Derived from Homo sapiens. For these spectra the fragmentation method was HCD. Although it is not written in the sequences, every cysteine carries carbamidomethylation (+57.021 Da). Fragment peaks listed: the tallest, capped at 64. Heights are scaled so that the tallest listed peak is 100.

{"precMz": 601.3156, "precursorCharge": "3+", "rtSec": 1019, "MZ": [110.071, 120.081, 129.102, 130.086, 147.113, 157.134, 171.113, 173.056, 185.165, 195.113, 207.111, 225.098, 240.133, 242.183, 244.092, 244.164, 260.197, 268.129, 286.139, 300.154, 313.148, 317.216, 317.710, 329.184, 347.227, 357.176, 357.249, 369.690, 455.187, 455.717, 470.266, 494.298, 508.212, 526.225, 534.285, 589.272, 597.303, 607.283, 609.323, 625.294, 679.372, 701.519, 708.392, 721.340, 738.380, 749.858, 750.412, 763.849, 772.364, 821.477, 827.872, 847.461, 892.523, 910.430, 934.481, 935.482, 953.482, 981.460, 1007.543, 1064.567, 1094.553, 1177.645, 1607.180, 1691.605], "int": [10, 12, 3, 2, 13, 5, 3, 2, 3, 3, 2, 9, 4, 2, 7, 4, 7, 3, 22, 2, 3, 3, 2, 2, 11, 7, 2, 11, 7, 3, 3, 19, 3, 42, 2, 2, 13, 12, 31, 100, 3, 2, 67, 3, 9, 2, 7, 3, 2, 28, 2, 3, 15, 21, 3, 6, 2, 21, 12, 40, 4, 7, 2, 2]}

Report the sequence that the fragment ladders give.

The precursor has m/z 601.3156 and charge 3+, which gives a neutral mass of 1800.925 Da.

y ladder (C-terminus first), start = water + proton (19.018):
y1 147.113: +128.095 = K
y2 260.197: +113.084 = L/I
y3 347.227: +87.030 = S
y4 494.298: +147.071 = F
y5 609.323: +115.025 = D
y6 708.392: +99.069 = V
y7 821.477: +113.085 = L/I
y8 892.523: +71.046 = A
y9 1007.543: +115.020 = D
y10 1064.567: +57.024 = G
y11 1177.645: +113.078 = L/I
End of the y ladder to MH+: 624.29 = a gap of unknown composition

Stepping through the b ions from the N-terminus, beginning from a proton (1.007):
b2 225.098: +224.091 = a gap (could be H + S, in either order)
b4 455.187: +230.089 = a gap (could be E + T, or M + V, in either order)
b5 526.225: +71.038 = A
b6 625.294: +99.069 = V
b7 738.380: +113.086 = L/I
b9 910.430: +172.050 = a gap (could be D + G, in either order)
b10 981.460: +71.030 = A
b11 1094.553: +113.093 = L/I

Combined: <gap 224.091><gap 230.089>AVLGDALVDFSLK. These steps give only the mass of each gap. Read L as L or I.

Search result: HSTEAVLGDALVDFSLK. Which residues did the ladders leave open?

Gap 224.091 -> HS (224.091)
Gap 230.089 -> TE (230.090)
Total: 1800.926 Da calculated, 1800.925 Da from the precursor.

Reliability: secure, 99%
Peak annotations: 110.07: imm H, 120.08: imm F, 129.10: y1-H2O, 130.09: y1-NH3, 147.11: y1, 171.11: internal AV, 173.06: internal GD, 225.10: b2, 244.09: internal GDA, 260.20: y2, 286.14: internal LGD, 300.15: internal EAV, 313.15: b6^2, 347.23: y3, 357.18: internal LGDA, 369.69: b7^2, 455.19: b4, 455.72: b9^2, 494.30: y4, 508.21: b5-H2O, 526.23: b5, 597.30: b12^2, 607.28: b6-H2O, 609.32: y5, 625.29: b6, 708.39: y6, 738.38: b7, 821.48: y7, 892.52: y8, 910.43: b9, 981.46: b10, 1007.54: y9, 1064.57: y10, 1094.55: b11, 1177.65: y11